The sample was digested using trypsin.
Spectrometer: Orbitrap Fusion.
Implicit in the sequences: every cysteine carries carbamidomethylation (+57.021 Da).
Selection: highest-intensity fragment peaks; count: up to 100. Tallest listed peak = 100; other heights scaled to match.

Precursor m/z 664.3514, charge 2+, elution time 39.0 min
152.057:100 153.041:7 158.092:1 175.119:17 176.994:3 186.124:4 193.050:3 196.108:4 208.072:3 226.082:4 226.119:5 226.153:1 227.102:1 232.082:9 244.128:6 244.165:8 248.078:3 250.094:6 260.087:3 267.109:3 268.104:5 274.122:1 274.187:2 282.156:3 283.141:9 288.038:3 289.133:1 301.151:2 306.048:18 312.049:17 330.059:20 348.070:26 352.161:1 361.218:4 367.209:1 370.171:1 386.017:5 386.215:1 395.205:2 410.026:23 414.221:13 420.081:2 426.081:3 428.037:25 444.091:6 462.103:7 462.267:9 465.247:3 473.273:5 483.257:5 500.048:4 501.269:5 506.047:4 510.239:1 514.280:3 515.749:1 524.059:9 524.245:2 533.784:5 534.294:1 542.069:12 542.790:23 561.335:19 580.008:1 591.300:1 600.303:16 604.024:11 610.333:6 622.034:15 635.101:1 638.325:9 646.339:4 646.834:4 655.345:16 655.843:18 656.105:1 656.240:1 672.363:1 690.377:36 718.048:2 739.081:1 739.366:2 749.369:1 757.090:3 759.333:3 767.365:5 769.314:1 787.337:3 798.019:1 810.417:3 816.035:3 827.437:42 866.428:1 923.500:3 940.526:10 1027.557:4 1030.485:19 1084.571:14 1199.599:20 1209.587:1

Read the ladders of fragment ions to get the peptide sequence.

Taking the precursor at m/z 664.3514 with its charge of 2+, we get a neutral mass of 1326.688 Da.

y series, C-terminal end first, starting from the mass of water plus a proton (19.018):
y1 175.119: +156.101 = R
y2 274.187: +99.068 = V
y3 361.218: +87.031 = S
y4 462.267: +101.049 = T
y5 561.335: +99.068 = V
y6 690.377: +129.042 = E
y7 827.437: +137.060 = H
y8 940.526: +113.089 = L/I
y9 1027.557: +87.031 = S
y10 1084.571: +57.014 = G
y11 1199.599: +115.028 = D
Whole peptide (MH+) minus the last y ion: 128.10 = K

b series from the N-terminal end, starting value H+ (1.007):
b2 244.128: +243.121 = perhaps D + K, or G + W, or R + S (order unknown)
b3 301.151: +57.023 = G
b5 501.269: +200.118 = perhaps L/I + S, or T + V (order unknown)
b6 638.325: +137.056 = H
b7 767.365: +129.040 = E
b8 866.428: +99.063 = V

The peptide KDGSLHEVTSVR is the match, with a theoretical mass of 1326.689 Da. Telling L from I takes more than these masses.

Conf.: 99%
Fragment ions:
158.092,y1-NH3
175.119,y1
226.119,b2-H2O
227.102,b2-NH3
244.128,b2
260.087,internal DGS
267.109,internal HE
274.187,y2
283.141,b3-H2O
301.151,b3
361.218,y3
370.171,b4-H2O
395.205,internal GSLH
414.221,y7 2+
462.267,y4
473.273,a5
483.257,b5-H2O
501.269,b5
514.280,y9 2+
533.784,y10-H2O 2+
542.790,y10 2+
561.335,y5
591.300,y11-H2O 2+
600.303,y11 2+
610.333,a6
638.325,b6
655.345,precursor-H2O 2+
655.843,precursor-NH3 2+
672.363,y6-H2O
690.377,y6
767.365,b7
810.417,y7-NH3
827.437,y7
866.428,b8
923.500,y8-NH3
940.526,y8
1027.557,y9
1084.571,y10
1199.599,y11